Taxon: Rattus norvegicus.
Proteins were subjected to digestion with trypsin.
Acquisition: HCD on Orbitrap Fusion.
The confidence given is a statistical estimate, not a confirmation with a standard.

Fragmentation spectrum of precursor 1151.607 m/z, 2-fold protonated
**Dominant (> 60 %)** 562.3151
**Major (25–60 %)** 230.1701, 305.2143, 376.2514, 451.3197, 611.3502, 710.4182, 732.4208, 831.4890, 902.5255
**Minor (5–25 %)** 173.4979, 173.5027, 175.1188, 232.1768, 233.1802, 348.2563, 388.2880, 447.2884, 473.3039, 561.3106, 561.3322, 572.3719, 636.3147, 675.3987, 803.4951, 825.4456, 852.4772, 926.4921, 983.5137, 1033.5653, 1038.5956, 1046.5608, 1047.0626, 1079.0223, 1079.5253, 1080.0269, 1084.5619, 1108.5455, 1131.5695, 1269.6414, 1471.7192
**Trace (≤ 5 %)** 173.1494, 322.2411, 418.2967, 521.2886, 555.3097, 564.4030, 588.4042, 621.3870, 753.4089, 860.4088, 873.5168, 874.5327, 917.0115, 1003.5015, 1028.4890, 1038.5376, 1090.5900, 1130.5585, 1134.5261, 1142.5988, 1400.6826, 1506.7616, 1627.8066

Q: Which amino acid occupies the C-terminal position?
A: Residue: lysine (K).

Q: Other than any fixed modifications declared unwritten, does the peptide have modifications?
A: Yes. Modification list: a TMTpro tag on the N-terminus, carbamidomethylation on C16 and a TMTpro tag on K17.

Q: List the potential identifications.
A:
#1 (+304.21)-AADIGVAMGQTGTDVC(+57.02)K(+304.21) - 0.99

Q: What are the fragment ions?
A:
b3	562.3151
y2	611.3502
b5	732.4208
b6	831.4890
b1	376.2514
y1	451.3197
intact tag	305.2143
b7	902.5255
y3	710.4182
b4	675.3987
b2	447.2884
y7	1084.5619
a1	348.2563
y4	825.4456
y6	983.5137
a6	803.4951
y9	1269.6414
b8	1033.5653
y5	926.4921
y11	1471.7192
b9	1090.5900
y10	1400.6826
y13	1627.8066
p-H2O++	1142.5988
a7	874.5327

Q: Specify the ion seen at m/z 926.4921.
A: Assignment for m/z 926.4921: y5, i.e. the last 5 residues (TDVCK), charge 1+.